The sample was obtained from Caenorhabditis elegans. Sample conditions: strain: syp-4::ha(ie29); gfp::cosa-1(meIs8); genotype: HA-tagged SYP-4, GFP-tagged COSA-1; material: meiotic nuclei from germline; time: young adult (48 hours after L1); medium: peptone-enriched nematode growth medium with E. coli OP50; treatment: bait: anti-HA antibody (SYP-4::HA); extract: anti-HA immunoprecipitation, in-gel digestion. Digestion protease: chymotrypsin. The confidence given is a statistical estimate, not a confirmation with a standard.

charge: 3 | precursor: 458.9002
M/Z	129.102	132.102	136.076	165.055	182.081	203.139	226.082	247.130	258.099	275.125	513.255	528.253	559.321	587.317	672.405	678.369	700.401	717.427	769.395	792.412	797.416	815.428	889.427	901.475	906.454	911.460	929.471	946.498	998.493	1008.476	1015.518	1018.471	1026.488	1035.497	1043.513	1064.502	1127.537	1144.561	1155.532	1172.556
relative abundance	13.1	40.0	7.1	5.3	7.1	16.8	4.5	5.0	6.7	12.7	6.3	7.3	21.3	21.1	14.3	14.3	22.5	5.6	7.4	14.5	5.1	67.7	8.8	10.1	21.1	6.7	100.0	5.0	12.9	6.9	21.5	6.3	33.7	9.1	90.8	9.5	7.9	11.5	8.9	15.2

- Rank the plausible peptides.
  HHRGVLDNNEAL - 99%

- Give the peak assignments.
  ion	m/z
y1+	132.102
y2+	203.139
a2+	247.130
b2+	275.125
b9-H2O++	513.255
a5+	559.321
b5+	587.317
a6+	672.405
b6+	700.401
b7-H2O+	797.416
b7+	815.428
a8+	901.475
b8-H2O+	911.460
b8+	929.471
a9+	1015.518
b9-NH3+	1026.488
b9+	1043.513
a10+	1144.561
b10-NH3+	1155.532
b10+	1172.556

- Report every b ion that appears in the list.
  b2, b5, b6, b7, b8, b9 and b10.

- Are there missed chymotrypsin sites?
  The peptide has 1, after L6.

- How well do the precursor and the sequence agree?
  The deviation from the calculated m/z of 458.9006 is -0.9 ppm.